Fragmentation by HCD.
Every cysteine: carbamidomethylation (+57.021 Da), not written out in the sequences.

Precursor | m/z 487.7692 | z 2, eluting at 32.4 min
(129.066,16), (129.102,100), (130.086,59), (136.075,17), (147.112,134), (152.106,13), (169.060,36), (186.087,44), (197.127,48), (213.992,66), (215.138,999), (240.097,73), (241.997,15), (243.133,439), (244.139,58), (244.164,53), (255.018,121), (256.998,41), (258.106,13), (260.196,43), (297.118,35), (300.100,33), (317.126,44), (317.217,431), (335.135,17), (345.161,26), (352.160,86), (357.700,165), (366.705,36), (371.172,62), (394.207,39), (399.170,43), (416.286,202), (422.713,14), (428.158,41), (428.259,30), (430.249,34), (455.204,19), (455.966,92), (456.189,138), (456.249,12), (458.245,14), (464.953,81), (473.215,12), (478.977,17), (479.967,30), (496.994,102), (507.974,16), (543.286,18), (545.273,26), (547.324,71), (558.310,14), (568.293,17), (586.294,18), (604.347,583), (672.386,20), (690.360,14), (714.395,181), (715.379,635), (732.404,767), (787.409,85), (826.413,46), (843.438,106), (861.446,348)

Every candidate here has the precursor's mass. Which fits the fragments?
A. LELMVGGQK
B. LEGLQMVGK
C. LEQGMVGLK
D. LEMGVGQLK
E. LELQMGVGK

C, sequence LEQGMVGLK. Matched b and y ions by option: 5 for A, 5 for B, 10 for C, 6 for D and 5 for E.

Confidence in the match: 0.99
Peak identities:
215.14 → a2
732.40 → y7
715.38 → y7-NH3
604.35 → y6
243.13 → b2
317.22 → y3
861.45 → y8
416.29 → y4
147.11 → y1
843.44 → y8-H2O
129.10 → y1-H2O
240.10 → int. EQ-H2O
547.32 → y5
130.09 → y1-NH3
186.09 → int. QG
317.13 → int. QGM
260.20 → y2
366.71 → y7++
422.71 → y8-NH3++
258.11 → int. EQ